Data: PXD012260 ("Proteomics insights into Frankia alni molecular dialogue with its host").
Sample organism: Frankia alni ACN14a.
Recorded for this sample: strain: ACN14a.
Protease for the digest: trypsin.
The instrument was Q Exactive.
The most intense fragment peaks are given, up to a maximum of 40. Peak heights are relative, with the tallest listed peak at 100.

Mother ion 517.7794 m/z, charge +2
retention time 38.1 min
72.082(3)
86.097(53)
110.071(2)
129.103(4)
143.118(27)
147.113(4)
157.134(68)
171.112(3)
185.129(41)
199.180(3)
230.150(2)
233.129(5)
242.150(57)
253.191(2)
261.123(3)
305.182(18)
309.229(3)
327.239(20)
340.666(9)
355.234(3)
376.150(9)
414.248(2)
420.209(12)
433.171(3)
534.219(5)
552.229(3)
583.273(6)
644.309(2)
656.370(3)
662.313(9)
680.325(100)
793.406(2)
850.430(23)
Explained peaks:
147.113 → y1+
305.182 → y3+
420.209 → y4+
583.273 → y5+
680.325 → y6+
340.666 → y6++
793.406 → y7+
850.430 → y8+
185.129 → b2+
242.150 → b3+
355.234 → b4+
129.103 → y1-H2O+
230.150 → y2-H2O+
662.313 → y6-H2O+
157.134 → a2+
327.239 → a4+
143.118 → internal-LG-CO
171.112 → internal-LG
233.129 → internal-PY-CO
261.123 → internal-PY
376.150 → internal-PYD
433.171 → internal-PYDG
534.219 → internal-PYDGT
86.097 → immonium L/I
Leading candidate: ALGIPYDGTK
Certainty: confident
Not ruled out: none close
Formula: C47H75N11O15
Calculated monoisotopic mass: 1033.5444 Da
Mass error: -0.2 ppm
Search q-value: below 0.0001
Protein: Dihydrodipicolinate reductase N-terminal domain-containing protein (FRAAL4027, Q0RIJ9)
Position in protein: 209-218
Measured neutral mass: 1033.544 Da